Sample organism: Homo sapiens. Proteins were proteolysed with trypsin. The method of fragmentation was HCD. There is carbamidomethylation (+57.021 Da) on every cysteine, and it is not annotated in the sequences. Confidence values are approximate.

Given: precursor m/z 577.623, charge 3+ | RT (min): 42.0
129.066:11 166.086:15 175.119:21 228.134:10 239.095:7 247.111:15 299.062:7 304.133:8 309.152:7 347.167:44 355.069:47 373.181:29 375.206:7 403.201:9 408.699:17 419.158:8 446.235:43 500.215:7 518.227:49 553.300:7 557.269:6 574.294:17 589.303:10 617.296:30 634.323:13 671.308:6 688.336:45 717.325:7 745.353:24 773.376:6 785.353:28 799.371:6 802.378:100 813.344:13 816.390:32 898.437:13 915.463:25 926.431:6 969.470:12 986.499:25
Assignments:
mz,ion
175.119,y1
347.167,y3
446.235,y4
574.294,y5
688.336,y6
802.378,y7
915.463,y8
986.499,y9
247.111,b2
304.133,b3
403.201,b4
518.227,b5
617.296,b6
745.353,b7
816.390,b8
557.269,y5-NH3
671.308,y6-NH3
785.353,y7-NH3
898.437,y8-NH3
969.470,y9-NH3
500.215,b5-H2O
553.300,b6-CH4SO
799.371,b8-NH3
375.206,a4
589.303,a6
228.134,int. VQ
419.158,int. M(ox)GVD
Proposed peptide: VM(ox)GVDVQALNNQVGDR [99%]
Modified residues: oxidation on M2
Molecular formula: C70H119N23O26S
Source protein: RIB43A-like with coiled-coils protein 1 (RIBC1, Q8N443)
Protein's organism: Homo sapiens
Observed mass: 1729.847 Da
Residues the ladder does not order: V1-M2, G14-D15